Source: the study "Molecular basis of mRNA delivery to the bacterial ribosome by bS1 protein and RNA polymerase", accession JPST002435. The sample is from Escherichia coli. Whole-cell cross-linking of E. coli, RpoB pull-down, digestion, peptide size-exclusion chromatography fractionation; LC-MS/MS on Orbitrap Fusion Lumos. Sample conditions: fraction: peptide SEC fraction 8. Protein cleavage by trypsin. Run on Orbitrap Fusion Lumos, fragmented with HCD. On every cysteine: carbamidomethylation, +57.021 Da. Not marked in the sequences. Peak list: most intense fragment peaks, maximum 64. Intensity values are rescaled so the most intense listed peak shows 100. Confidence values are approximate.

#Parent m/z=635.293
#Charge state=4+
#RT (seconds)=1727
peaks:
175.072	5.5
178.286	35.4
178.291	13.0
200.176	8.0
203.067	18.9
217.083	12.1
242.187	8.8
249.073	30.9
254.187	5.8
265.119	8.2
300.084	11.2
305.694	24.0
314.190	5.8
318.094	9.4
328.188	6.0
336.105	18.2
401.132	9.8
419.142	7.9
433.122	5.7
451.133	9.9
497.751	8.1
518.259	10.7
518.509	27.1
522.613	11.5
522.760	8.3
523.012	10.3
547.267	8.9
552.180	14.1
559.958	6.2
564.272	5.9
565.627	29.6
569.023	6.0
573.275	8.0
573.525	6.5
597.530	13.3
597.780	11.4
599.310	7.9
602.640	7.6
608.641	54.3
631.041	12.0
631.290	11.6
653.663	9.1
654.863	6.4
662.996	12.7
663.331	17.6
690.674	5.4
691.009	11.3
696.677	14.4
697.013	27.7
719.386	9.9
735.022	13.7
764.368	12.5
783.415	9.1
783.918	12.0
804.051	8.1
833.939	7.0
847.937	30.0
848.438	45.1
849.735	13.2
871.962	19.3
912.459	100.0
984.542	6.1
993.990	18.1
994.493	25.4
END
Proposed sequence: none found